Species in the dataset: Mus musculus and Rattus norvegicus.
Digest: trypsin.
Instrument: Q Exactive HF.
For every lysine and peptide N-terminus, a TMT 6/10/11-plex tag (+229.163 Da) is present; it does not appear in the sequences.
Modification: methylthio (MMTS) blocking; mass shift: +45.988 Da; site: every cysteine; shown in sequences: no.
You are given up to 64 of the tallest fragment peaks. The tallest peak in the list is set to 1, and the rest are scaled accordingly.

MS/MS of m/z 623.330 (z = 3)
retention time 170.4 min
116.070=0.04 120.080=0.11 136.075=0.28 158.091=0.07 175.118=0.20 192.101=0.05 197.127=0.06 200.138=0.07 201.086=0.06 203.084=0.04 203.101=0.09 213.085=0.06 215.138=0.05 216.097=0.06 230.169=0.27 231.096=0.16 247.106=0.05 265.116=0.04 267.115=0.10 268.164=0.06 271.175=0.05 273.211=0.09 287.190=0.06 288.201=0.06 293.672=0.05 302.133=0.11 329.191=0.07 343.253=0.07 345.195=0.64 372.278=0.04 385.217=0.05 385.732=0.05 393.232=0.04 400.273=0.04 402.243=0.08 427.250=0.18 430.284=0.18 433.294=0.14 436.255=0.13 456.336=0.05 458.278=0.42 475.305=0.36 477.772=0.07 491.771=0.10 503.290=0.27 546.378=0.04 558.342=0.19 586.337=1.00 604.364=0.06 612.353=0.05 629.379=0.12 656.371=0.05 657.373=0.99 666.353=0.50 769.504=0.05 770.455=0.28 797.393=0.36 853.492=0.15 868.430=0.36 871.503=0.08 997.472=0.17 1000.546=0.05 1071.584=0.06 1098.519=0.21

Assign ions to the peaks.
175.118 y1 +R, 288.201 y2 +L, 402.243 y3 +N, 503.290 y4 +T, 666.353 y5 +Y, 797.393 y6 +M, 868.430 y7 +A, 997.472 y8 +E, 1098.519 y9 +T, 345.195 b1 +D, 458.278 b2 +L, 586.337 b3 +Q, 657.373 b4 +A, 770.455 b5 +L, 871.503 b6 +T, 1000.546 b7 +E, 1071.584 b8 +A, 158.091 y1-17, 271.175 y2-17, 385.217 y3-17, 853.492 b6-18, 430.284 a2, 558.342 a3, 629.379 a4, 197.127 int(LT-18), 201.086 int(EA), 203.084 int(AM), 203.101 int(TE-28), 213.085 int(TE-18), 215.138 int(LT), 216.097 int(TN), 231.096 int(TE), 247.106 int(YT-18), 265.116 int(YT), 302.133 int(TEA), 136.075 Y immonium, 230.169 intact tag

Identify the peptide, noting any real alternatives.
  DLQALTEAMYTNLR, 99%

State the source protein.
Prostacyclin synthase (Ptgis, O35074, Mus musculus), residues 133 to 146 (other genes whose proteins hold it: 2).

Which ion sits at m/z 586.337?
Assignment for m/z 586.337: b3, i.e. the first 3 residues (DLQ), charge 1+.

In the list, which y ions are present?
y1, y2, y3, y4, y5, y6, y7, y8 and y9.